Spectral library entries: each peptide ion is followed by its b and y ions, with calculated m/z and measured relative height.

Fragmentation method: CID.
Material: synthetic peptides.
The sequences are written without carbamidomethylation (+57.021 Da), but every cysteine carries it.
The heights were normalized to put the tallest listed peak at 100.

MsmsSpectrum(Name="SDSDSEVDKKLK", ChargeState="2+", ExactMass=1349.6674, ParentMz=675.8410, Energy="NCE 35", peaks={203.066: (3, "b2"), 260.197: (10, "y2"), 290.098: (2, "b3"), 388.292: (10, "y3"), 405.125: (8, "b4"), 473.782: (22, "y8++"), 516.387: (33, "y4"), 531.295: (12, "y9++"), 546.246: (7, "b10++"), 574.812: (100, "y10++"), 602.788: (27, "b11++"), 621.200: (7, "b6"), 631.414: (23, "y5"), 632.325: (14, "y11++"), 720.268: (8, "b7"), 730.482: (16, "y6"), 835.295: (18, "b8"), 859.525: (6, "y7"), 946.557: (30, "y8"), 963.390: (3, "b9"), 1061.584: (2, "y9"), 1091.485: (19, "b10"), 1148.616: (1, "y10"), 1204.569: (25, "b11")})

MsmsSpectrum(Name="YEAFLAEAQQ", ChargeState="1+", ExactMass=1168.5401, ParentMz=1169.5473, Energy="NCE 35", peaks={364.150: (3, "b3"), 475.215: (6, "y4"), 511.219: (2, "b4"), 546.252: (8, "y5"), 624.303: (6, "b5"), 659.336: (8, "y6"), 695.340: (16, "b6"), 806.404: (22, "y7"), 824.383: (39, "b7"), 877.441: (22, "y8"), 895.420: (70, "b8"), 1006.484: (10, "y9"), 1023.478: (100, "b9")})

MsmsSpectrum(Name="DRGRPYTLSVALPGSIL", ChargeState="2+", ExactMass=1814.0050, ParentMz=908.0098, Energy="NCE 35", peaks={485.258: (6, "b4"), 486.292: (14, "y5"), 523.773: (3, "b9++"), 573.307: (5, "b10++"), 599.376: (4, "y6"), 608.825: (7, "b11++"), 665.367: (9, "b12++"), 670.413: (3, "y7"), 713.894: (6, "b13++"), 742.404: (5, "b14++"), 743.935: (2, "y14++"), 745.374: (5, "b6"), 769.482: (3, "y8"), 772.446: (10, "y15++"), 785.920: (19, "b15++"), 842.462: (43, "b16++"), 846.422: (7, "b7"), 850.496: (100, "y16++"), 856.514: (4, "y9"), 959.506: (3, "b8"), 969.598: (2, "y10"), 1046.538: (2, "b9"), 1070.646: (2, "y11"), 1145.606: (2, "b10"), 1216.643: (3, "b11"), 1329.727: (4, "b12"), 1330.762: (3, "y13"), 1543.884: (2, "y15")})

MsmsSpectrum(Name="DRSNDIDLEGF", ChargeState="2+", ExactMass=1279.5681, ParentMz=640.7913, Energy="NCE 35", peaks={223.108: (29, "y2"), 272.135: (2, "b2"), 294.622: (1, "b5++"), 351.164: (1, "b6++"), 352.150: (12, "y3"), 359.167: (2, "b3"), 408.678: (2, "b7++"), 465.234: (20, "y4"), 473.210: (7, "b4"), 529.741: (34, "b9++"), 558.252: (66, "b10++"), 580.261: (37, "y5"), 583.278: (8, "y10++"), 588.237: (12, "b5"), 693.345: (6, "y6"), 701.321: (63, "b6"), 808.372: (2, "y7"), 816.348: (29, "b7"), 929.432: (51, "b8"), 1009.447: (4, "y9"), 1058.475: (100, "b9"), 1115.496: (30, "b10")})

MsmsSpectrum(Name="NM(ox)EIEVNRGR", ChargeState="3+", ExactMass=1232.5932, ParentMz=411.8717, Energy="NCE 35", peaks={251.646: (17, "y4++"), 262.086: (19, "b2"), 301.180: (11, "y5++"), 365.701: (36, "y6++"), 391.128: (43, "b3"), 422.243: (96, "y7++"), 486.765: (100, "y8++"), 504.212: (1, "b4"), 560.282: (12, "y9++")})

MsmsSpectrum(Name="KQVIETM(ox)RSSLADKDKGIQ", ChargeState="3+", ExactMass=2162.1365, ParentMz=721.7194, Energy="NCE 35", peaks={257.161: (4, "b2"), 260.160: (2, "y2"), 356.229: (4, "b3"), 445.277: (12, "y4"), 469.313: (4, "b4"), 537.793: (6, "y10++"), 545.290: (2, "b9++"), 560.304: (6, "y5"), 581.309: (6, "y11++"), 588.806: (4, "b10++"), 598.356: (16, "b5"), 645.348: (8, "b11++"), 659.360: (8, "y12++"), 680.866: (12, "b12++"), 688.399: (30, "y6"), 699.404: (32, "b6"), 732.877: (2, "y13++"), 738.380: (20, "b13++"), 783.401: (16, "y14++"), 802.427: (6, "b14++"), 803.426: (8, "y7"), 847.923: (20, "y15++"), 859.941: (18, "b15++"), 874.463: (8, "y8"), 904.465: (24, "y16++"), 923.988: (16, "b16++"), 952.499: (28, "b17++"), 953.999: (66, "y17++"), 987.547: (6, "y9"), 1002.540: (6, "b8"), 1009.041: (48, "b18++"), 1018.028: (100, "y18++"), 1074.579: (4, "y10"), 1161.611: (2, "y11")})

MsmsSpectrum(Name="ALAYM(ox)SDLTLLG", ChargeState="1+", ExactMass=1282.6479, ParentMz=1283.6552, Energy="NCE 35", peaks={566.264: (1, "b5"), 768.323: (3, "b7"), 881.407: (8, "b8"), 982.455: (22, "b9"), 1028.497: (2, "y9"), 1095.539: (69, "b10"), 1208.623: (100, "b11")})

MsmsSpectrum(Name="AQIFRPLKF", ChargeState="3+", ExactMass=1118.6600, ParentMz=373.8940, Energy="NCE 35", peaks={166.086: (5, "y1"), 200.103: (24, "b2"), 308.682: (4, "b5++"), 313.187: (5, "b3"), 330.713: (2, "y5++"), 404.247: (21, "y6++"), 460.789: (100, "y7++"), 504.318: (4, "y4"), 524.819: (7, "y8++")})

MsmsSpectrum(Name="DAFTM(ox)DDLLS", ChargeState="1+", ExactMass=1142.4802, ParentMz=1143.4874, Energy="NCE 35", peaks={582.223: (2, "b5"), 697.250: (2, "b6"), 810.355: (5, "y7"), 812.277: (4, "b7"), 925.361: (27, "b8"), 957.423: (2, "y8"), 1038.445: (100, "b9")})

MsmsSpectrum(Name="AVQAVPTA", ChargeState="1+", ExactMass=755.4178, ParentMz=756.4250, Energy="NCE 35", peaks={299.171: (8, "b3"), 370.208: (25, "b4"), 469.277: (100, "b5"), 586.320: (1, "y6"), 667.377: (1, "b7")})

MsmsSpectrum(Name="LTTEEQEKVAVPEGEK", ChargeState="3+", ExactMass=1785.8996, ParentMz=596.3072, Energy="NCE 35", peaks={215.139: (4, "b2"), 280.140: (4, "y5++"), 414.727: (1, "y8++"), 478.774: (3, "y9++"), 480.238: (4, "b8++"), 529.772: (13, "b9++"), 543.295: (6, "y10++"), 559.272: (27, "y5"), 565.290: (13, "b10++"), 574.272: (8, "b5"), 614.825: (8, "b11++"), 658.341: (17, "y6"), 671.846: (6, "y12++"), 729.378: (18, "y7"), 736.367: (8, "y13++"), 786.891: (100, "y14++"), 820.904: (3, "b15++"), 828.446: (6, "y8"), 831.373: (3, "b7"), 837.415: (17, "y15++"), 959.468: (3, "b8"), 1129.573: (1, "b10")})

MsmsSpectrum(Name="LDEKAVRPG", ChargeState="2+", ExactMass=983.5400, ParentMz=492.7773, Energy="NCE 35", peaks={173.092: (13, "y2"), 229.118: (13, "b2"), 250.153: (31, "y5++"), 279.150: (5, "b5++"), 314.200: (13, "y6++"), 329.193: (29, "y3"), 358.161: (9, "b3"), 378.722: (100, "y7++"), 406.735: (29, "b7++"), 428.262: (38, "y4"), 436.235: (45, "y8++"), 455.261: (69, "b8++"), 499.299: (69, "y5"), 557.293: (9, "b5"), 627.394: (25, "y6"), 656.361: (9, "b6"), 756.436: (11, "y7"), 812.462: (16, "b7"), 871.463: (5, "y8")})

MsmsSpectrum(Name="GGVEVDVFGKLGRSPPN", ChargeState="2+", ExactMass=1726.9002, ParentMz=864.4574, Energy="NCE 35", peaks={327.166: (29, "y3"), 343.161: (7, "b4"), 414.198: (13, "y4"), 442.230: (8, "b5"), 463.264: (2, "y9++"), 536.799: (2, "y10++"), 551.301: (1, "b11++"), 557.257: (17, "b6"), 570.299: (14, "y5"), 586.333: (8, "y11++"), 627.321: (58, "y6"), 643.846: (9, "y12++"), 656.325: (51, "b7"), 657.862: (14, "b13++"), 693.380: (24, "y13++"), 701.378: (7, "b14++"), 740.405: (59, "y7"), 749.904: (19, "b15++"), 757.902: (12, "y14++"), 798.431: (17, "b16++"), 803.393: (18, "b8"), 807.436: (21, "y15++"), 835.947: (4, "y16++"), 868.500: (3, "y8"), 925.521: (71, "y9"), 988.510: (8, "b10"), 1072.590: (100, "y10"), 1101.594: (43, "b11"), 1158.615: (11, "b12"), 1171.658: (34, "y11"), 1286.685: (29, "y12"), 1314.716: (34, "b13"), 1385.754: (8, "y13"), 1401.749: (54, "b14"), 1498.801: (2, "b15"), 1514.796: (2, "y14")})